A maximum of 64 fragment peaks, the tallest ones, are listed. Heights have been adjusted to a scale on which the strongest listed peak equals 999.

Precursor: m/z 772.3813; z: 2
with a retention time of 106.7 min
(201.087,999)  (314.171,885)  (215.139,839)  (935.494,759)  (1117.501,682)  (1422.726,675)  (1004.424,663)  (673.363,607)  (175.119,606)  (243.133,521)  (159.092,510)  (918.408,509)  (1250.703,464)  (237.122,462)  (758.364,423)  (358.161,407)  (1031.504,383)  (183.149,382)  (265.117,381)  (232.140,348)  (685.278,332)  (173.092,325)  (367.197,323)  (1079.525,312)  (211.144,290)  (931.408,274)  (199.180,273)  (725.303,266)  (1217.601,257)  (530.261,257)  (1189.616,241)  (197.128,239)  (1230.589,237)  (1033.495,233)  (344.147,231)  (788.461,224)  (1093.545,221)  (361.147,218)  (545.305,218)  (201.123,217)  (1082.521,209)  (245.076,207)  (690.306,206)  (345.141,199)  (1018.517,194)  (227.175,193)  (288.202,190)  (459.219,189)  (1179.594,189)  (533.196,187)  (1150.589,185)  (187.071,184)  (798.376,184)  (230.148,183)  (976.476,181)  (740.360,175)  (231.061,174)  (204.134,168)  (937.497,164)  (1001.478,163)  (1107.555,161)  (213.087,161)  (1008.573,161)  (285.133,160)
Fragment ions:
204.134 → y2+
367.197 → y3+
530.261 → y4+
1004.424 → y8+
1117.501 → y9+
1230.589 → y10+
201.087 → b2+
314.171 → b3+
173.092 → a2+
Leading candidate: AELIITEDEYYGK
Posterior probability: 0.99
Modifications: none
Monoisotopic mass: 1542.7454 Da
Precursor mass error: +1.7 ppm
Intensity explained: 22%
Bond coverage: 7 of 12
Protein: Uncharacterized protein (A0A5K4FAK2)
Protein positions: 216-228
Taxon: Schistosoma mansoni
Precursor neutral mass: 1542.748 Da
Order not fixed by the main ion series: A1-E2, T6-E9, G12-K13

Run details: Sample organism: Schistosoma mansoni. Conditions of this sample: material: male posterior third (back end); time: adult, 45 days after mouse infection; sex: male. The proteins underwent trypsin digestion.